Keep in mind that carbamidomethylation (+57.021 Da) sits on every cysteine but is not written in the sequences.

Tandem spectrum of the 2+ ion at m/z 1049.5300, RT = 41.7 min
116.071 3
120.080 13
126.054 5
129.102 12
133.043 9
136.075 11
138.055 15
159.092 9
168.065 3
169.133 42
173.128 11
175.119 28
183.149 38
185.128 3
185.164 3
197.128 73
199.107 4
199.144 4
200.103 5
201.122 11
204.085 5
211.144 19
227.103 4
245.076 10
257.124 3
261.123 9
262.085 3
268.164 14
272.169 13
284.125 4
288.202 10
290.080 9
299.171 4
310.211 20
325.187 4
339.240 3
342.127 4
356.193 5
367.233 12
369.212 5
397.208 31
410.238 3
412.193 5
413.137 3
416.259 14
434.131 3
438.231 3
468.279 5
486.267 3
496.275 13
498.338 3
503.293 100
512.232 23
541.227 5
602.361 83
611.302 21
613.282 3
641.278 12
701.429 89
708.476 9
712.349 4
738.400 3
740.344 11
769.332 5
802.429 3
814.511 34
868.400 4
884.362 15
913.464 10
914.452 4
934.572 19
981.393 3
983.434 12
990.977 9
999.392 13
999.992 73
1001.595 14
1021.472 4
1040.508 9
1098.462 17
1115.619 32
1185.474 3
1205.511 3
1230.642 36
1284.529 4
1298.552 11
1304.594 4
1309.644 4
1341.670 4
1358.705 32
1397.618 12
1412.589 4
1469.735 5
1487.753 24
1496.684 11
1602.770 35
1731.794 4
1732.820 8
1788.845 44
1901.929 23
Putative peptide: VPLGEDEQDDWIVVSQLR 99%
Modified residues: none; Theoretical neutral mass: 2097.0378 Da; Mass error: +3.6 ppm; Intensity explained: 76%; Backbone bonds with an ion: 17 of 17; Source protein: Tyrosine-protein kinase receptor UFO (AXL, P30530); Neutral mass: 2097.045 Da; Order taken from the database: none
Peak identities: y4 at 503.293, y6 at 701.429, y5 at 602.361, b2 at 197.128, y17(2+) at 999.992, y15 at 1788.845, a2 at 169.133, int(PL-CO) at 183.149, y10 at 1230.642, y13 at 1602.770, y7 at 814.511, y11 at 1358.705, y9 at 1115.619, int(PLGE) at 397.208, y1 at 175.119, y12 at 1487.753, int(PLGED) at 512.232, y16 at 1901.929, b6 at 611.302, b3 at 310.211, int(PL) at 211.144, b10 at 1098.462, int(PLG) at 268.164, y3 at 416.259, b5 at 496.275, b4 at 367.233, b12 at 1397.618, b9 at 983.434, int(PLGEDE) at 641.278, b13 at 1496.684, b7 at 740.344, y2 at 288.202, int(ED) at 245.076, Imm-W at 159.092, parent-H2O(2+) at 1040.508, y17-H2O(2+) at 990.977, a5 at 468.279, y12-H2O at 1469.735, y11-NH3 at 1341.670, b8 at 868.400, int(VV) at 199.144, b11 at 1284.529, a7 at 712.349, a4 at 339.240, y4-NH3 at 486.267

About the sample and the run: Organism: Homo sapiens. Sample details: material: urine; clinical group: healthy; extract: protein fraction (ultrafiltration retentate, digested); fraction: fraction 3-5; method: LC-MS/MS, Q Exactive. For these spectra the fragmentation method was HCD.